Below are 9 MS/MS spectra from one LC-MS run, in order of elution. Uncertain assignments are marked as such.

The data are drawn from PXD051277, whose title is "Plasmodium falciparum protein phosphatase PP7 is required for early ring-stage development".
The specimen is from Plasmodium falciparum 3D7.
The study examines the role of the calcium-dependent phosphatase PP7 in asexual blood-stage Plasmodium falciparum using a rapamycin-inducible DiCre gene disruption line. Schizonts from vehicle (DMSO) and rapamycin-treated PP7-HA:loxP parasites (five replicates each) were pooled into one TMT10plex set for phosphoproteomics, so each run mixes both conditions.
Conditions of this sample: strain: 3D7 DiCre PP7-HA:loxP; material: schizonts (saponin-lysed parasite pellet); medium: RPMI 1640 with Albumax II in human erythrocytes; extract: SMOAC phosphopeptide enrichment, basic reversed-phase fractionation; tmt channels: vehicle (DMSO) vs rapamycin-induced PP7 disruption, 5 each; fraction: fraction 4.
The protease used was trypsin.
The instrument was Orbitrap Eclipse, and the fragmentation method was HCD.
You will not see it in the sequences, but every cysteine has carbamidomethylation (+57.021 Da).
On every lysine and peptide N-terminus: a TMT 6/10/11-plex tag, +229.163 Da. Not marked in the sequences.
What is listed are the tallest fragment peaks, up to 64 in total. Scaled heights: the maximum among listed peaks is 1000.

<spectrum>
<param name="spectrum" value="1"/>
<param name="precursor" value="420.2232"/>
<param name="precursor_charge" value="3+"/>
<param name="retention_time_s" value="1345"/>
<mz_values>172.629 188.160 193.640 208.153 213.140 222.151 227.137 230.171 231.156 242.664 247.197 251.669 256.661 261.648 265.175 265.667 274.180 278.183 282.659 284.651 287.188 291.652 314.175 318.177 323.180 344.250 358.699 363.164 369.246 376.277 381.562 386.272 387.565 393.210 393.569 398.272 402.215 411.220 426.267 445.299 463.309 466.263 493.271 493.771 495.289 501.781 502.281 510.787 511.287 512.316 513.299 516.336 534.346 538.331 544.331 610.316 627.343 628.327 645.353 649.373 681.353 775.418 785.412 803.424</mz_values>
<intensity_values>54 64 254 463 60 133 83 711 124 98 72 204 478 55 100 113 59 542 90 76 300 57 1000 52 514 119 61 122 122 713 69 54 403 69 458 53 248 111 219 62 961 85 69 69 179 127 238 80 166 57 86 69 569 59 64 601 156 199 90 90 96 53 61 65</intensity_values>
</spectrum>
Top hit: RGS(ph)DASK
Assignment confidence: confident
Competing matches: nothing close
PTMs: phosphorylation on S3
Cleavages seen: 6 of 6
Fragment ions: 193.640 (b1²⁺) | 222.151 (b2²⁺) | 230.171 (intact tag) | 256.661 (b3-H3PO4²⁺) | 314.175 (b4-H3PO4²⁺) | 363.164 (b4²⁺) | 376.277 (y1) | 386.272 (b1) | 387.565 (precursor-H3PO4³⁺) | 393.210 (b6-H3PO4²⁺) | 426.267 (b2-NH3) | 445.299 (y2-H2O) | 463.309 (y2) | 512.316 (b3-H3PO4) | 516.336 (y3-H2O) | 534.346 (y3) | 627.343 (b4-H3PO4) | 649.373 (y4) | 775.418 (y6-H3PO4) | 785.412 (b6-H3PO4)

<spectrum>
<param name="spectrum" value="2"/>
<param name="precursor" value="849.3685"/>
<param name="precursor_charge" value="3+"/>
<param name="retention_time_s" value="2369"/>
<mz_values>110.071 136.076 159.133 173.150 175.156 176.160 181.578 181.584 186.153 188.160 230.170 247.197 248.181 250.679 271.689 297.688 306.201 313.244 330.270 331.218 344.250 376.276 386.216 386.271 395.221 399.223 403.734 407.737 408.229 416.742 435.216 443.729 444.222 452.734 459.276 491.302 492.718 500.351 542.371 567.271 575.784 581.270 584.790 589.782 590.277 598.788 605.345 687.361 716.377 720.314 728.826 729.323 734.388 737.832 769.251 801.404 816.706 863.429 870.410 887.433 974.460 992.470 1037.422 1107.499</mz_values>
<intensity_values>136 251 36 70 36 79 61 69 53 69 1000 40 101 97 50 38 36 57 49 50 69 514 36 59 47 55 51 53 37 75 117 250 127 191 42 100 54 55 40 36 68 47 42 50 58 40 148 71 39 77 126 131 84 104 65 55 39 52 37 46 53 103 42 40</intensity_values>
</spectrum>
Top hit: RRS(ph)CDYEYDEEENDK
Assignment confidence: confident
Competing matches: nothing close
PTMs: phosphorylation on S3
Cleavages seen: 10 of 14
Fragment ions: 136.076 (Y immonium) | 230.170 (intact tag) | 271.689 (b2²⁺) | 306.201 (b3-H3PO4²⁺) | 376.276 (y1) | 386.216 (b4-H3PO4²⁺) | 386.271 (b1) | 443.729 (b5-H3PO4²⁺) | 491.302 (y2) | 492.718 (b5²⁺) | 542.371 (b2) | 589.782 (b7-H3PO4²⁺) | 605.345 (y3) | 716.377 (y4-H2O) | 728.826 (b9-H3PO4²⁺) | 729.323 (b9-H3PO4²⁺ isotope) | 734.388 (y4) | 816.706 (precursor-H3PO4³⁺) | 863.429 (y5) | 974.460 (y6-H2O) | 992.470 (y6) | 1107.499 (y7)

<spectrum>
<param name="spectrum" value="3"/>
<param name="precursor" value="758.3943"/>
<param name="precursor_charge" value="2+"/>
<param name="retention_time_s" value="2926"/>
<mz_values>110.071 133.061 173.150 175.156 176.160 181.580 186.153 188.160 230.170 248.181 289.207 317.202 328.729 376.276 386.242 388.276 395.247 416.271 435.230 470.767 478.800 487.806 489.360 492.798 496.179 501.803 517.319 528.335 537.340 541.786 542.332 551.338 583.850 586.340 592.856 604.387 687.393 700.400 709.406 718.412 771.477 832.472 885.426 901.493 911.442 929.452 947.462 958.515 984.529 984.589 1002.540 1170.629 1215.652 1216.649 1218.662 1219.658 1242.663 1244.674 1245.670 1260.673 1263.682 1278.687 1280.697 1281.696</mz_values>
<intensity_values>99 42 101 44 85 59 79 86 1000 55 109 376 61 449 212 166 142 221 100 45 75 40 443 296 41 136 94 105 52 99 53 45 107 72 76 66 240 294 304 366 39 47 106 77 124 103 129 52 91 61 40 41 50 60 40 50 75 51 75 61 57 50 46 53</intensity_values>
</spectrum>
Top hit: SVTS(ph)NNDIK
Assignment confidence: confident
Competing matches: nothing close
PTMs: phosphorylation on S4
Cleavages seen: 7 of 8
Fragment ions: 230.170 (intact tag) | 289.207 (a1) | 317.202 (b1) | 376.276 (y1) | 388.276 (a2) | 416.271 (b2) | 489.360 (y2) | 517.319 (b3) | 586.340 (b4-H3PO4) | 604.387 (y3) | 709.406 (precursor-H3PO4²⁺) | 832.472 (y5) | 901.493 (y6-H3PO4) | 929.452 (b7-H3PO4) | 1002.540 (y7-H3PO4)

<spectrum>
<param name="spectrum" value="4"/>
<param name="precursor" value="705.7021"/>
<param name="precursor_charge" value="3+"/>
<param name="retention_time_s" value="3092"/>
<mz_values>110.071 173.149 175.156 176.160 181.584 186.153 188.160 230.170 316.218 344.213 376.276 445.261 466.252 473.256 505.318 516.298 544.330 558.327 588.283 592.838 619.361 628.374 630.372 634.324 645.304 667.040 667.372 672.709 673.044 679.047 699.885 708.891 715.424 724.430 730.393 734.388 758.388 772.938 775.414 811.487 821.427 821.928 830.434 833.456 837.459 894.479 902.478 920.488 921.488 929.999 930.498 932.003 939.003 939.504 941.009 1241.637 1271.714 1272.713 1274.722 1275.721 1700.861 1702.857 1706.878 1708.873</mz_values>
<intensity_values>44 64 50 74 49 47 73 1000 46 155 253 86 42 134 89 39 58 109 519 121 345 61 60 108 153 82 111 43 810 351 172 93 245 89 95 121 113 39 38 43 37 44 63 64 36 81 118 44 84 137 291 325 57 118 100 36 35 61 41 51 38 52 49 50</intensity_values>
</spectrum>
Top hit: NEDGIKS(ph)VDNEK
Assignment confidence: confident
Competing matches: nothing close
PTMs: phosphorylation on S7
Cleavages seen: 11 of 11
Fragment ions: 230.170 (intact tag) | 316.218 (a1) | 344.213 (b1) | 376.276 (y1) | 445.261 (a2) | 473.256 (b2) | 505.318 (y2) | 558.327 (b6²⁺) | 588.283 (b3) | 592.838 (b7-H3PO4²⁺) | 619.361 (y3) | 630.372 (y7-H3PO4²⁺) | 645.304 (b4) | 673.044 (precursor-H3PO4³⁺) | 699.885 (b9-H3PO4²⁺) | 715.424 (y9-H3PO4²⁺) | 730.393 (a5) | 734.388 (y4) | 758.388 (b5) | 772.938 (y10-H3PO4²⁺) | 821.427 (b11-H3PO4²⁺) | 821.928 (y10²⁺) | 833.456 (y5) | 837.459 (y11-H3PO4²⁺) | 902.478 (y6-H3PO4)

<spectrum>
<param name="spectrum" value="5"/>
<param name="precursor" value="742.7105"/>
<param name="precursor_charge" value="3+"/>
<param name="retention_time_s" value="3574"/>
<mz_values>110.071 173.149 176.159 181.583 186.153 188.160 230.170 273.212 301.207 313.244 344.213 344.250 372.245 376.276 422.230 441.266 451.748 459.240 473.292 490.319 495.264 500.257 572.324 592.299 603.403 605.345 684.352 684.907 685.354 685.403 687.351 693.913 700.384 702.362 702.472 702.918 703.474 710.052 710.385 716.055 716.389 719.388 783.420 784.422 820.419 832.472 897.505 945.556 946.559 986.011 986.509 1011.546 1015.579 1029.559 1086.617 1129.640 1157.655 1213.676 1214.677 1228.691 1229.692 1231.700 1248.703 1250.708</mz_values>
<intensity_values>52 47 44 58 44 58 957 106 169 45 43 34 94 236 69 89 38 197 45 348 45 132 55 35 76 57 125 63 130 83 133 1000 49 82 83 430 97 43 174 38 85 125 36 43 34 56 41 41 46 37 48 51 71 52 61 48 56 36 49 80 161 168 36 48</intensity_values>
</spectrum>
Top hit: NDIDRSS(ph)PSLINDNK
Assignment confidence: probable
Competing matches: NDIDRS(ph)SPSLINDNK [unlikely]
PTMs: phosphorylation on S7
Cleavages seen: 12 of 14
Fragment ions, assuming the first: 230.170 (intact tag) | 344.213 (b1) | 376.276 (y1) | 422.230 (b5²⁺) | 459.240 (b2) | 473.292 (y2-NH3) | 490.319 (y2) | 500.257 (b7-H3PO4²⁺) | 572.324 (b3) | 592.299 (b9-H3PO4²⁺) | 605.345 (y3) | 687.351 (b4) | 702.362 (y4-NH3) | 710.052 (precursor-H3PO4³⁺) | 719.388 (y4) | 832.472 (y5) | 945.556 (y6) | 946.559 (y6 isotope) | 1129.640 (y8)

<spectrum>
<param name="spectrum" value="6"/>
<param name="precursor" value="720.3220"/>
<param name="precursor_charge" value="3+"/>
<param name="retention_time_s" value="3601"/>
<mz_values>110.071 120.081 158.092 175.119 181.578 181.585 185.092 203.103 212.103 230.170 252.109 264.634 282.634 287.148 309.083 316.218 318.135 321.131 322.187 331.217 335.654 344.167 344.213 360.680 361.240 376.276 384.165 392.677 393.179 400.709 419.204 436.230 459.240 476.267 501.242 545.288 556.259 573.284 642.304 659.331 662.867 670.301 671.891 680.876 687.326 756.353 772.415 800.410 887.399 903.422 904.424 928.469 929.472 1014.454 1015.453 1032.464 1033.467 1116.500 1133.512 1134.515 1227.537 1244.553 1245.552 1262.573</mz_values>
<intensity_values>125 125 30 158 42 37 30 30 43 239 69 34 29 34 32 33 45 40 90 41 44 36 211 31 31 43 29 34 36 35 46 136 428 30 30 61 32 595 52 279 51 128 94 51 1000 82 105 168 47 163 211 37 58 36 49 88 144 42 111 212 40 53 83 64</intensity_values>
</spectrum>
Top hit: NDNNLQTEFS(ph)NHNFR
Assignment confidence: confident
Competing matches: nothing close
PTMs: phosphorylation on S10
Cleavages seen: 11 of 14
Fragment ions: 110.071 (H immonium) | 120.081 (F immonium) | 158.092 (y1-NH3) | 175.119 (y1) | 230.170 (intact tag) | 252.109 (int(NH)) | 287.148 (y4²⁺) | 316.218 (a1) | 322.187 (y2) | 335.654 (y5-NH3²⁺) | 344.167 (y5²⁺) | 344.213 (b1) | 419.204 (y3-NH3) | 436.230 (y3) | 459.240 (b2) | 545.288 (a3) | 556.259 (b3-NH3) | 573.284 (b3) | 659.331 (a4) | 670.301 (b4-NH3) | 687.326 (b4) | 756.353 (y6-H3PO4) | 772.415 (a5) | 800.410 (b5) | 903.422 (y7-H3PO4) | 928.469 (b6) | 1032.464 (y8-H3PO4) | 1133.512 (y9-H3PO4)

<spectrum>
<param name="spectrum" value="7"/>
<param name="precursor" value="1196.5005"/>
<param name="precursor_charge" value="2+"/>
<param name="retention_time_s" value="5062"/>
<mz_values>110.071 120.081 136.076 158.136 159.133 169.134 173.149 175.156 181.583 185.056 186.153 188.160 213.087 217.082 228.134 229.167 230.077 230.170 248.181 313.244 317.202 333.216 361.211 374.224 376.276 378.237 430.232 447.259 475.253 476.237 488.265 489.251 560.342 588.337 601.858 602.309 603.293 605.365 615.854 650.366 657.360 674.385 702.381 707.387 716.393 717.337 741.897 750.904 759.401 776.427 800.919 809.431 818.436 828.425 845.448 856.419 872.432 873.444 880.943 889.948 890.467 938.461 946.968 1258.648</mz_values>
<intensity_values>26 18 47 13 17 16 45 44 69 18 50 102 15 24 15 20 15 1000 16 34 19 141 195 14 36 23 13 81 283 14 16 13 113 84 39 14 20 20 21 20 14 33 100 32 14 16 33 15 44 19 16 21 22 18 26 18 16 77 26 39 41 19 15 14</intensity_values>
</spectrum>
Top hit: MNLNGNKS(ph)NSYDNSES(ph)
Assignment confidence: possible
Competing matches: MNLNGNKS(ph)NSYDNS(ph)ES [unlikely]
Fragment ions, assuming the first: 136.076 (Y immonium) | 217.082 (y2-H3PO4) | 230.170 (intact tag) | 333.216 (a1) | 361.211 (b1) | 447.259 (a2) | 475.253 (b2) | 560.342 (a3) | 588.337 (b3) | 650.366 (b8-H3PO4²⁺) | 674.385 (a4) | 702.381 (b4) | 707.387 (b9-H3PO4²⁺) | 750.904 (b10-H3PO4²⁺) | 759.401 (b5) | 845.448 (a6) | 856.419 (b6-NH3) | 873.444 (b6) | 889.948 (b12-H3PO4²⁺) | 946.968 (b13-H3PO4²⁺)

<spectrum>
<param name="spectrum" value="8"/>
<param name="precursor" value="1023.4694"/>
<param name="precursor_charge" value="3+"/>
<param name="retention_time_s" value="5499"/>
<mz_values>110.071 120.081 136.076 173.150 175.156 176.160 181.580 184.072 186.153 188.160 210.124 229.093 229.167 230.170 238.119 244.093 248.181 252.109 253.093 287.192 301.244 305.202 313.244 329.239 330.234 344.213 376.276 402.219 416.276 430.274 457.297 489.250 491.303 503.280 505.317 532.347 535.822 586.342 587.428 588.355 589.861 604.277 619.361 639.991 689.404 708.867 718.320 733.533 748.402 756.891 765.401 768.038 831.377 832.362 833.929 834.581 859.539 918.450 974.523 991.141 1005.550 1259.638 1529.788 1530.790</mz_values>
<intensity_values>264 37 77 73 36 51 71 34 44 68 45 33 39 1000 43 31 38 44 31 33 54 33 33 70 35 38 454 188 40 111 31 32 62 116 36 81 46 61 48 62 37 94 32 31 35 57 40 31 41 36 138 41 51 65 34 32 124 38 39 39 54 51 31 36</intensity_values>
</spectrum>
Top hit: GDSNNNLFNYADNLS(ph)DTRENEK
Assignment confidence: probable
Competing matches: nothing close
PTMs: phosphorylation on S15
Cleavages seen: 9 of 21
Fragment ions: 120.081 (F immonium) | 136.076 (Y immonium) | 230.170 (intact tag) | 287.192 (b1) | 376.276 (y1) | 402.219 (b2) | 489.250 (b3) | 503.280 (y6²⁺) | 505.317 (y2) | 619.361 (y3) | 708.867 (y10-H3PO4²⁺) | 748.402 (y4) | 831.377 (b6) | 1005.550 (y6)

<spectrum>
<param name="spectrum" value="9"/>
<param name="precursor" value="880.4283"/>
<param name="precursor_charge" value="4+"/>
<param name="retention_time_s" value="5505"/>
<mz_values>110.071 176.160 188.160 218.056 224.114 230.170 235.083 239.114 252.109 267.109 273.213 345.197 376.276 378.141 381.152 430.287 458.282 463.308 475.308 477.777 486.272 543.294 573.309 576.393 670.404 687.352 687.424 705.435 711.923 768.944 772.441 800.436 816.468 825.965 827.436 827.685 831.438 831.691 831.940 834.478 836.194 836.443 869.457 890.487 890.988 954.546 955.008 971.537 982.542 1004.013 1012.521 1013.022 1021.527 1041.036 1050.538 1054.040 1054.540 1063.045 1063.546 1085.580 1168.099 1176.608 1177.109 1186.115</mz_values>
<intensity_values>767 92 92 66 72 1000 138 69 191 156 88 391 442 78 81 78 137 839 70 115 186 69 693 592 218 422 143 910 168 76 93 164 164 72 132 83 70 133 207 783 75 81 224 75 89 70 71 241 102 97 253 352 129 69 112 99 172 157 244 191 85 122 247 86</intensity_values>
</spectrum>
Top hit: DLDNIS(ph)IKTNNEEDT(ph)INHEELSK
Assignment confidence: likely
Competing matches: DLDNIS(ph)IKT(ph)NNEEDTINHEELSK [unlikely]
Fragment ions, assuming the first: 110.071 (H immonium) | 224.114 (int(NH-CO)) | 230.170 (intact tag) | 239.114 (int(HE-CO)) | 252.109 (int(NH)) | 267.109 (int(HE)) | 345.197 (b1) | 376.276 (y1) | 381.152 (int(NHE)) | 430.287 (a2) | 458.282 (b2) | 463.308 (y2) | 486.272 (y6²⁺) | 543.294 (y7²⁺) | 573.309 (b3) | 576.393 (y3) | 670.404 (b8-H3PO4²⁺) | 687.352 (b4) | 687.424 (y4-H2O) | 705.435 (y4) | 772.441 (a5) | 800.436 (b5) | 816.468 (y5-H2O) | 834.478 (y5) | 869.457 (b6-H3PO4) | 971.537 (y6) | 982.542 (b7-H3PO4) | 1021.527 (b14-H3PO4²⁺) | 1085.580 (y7)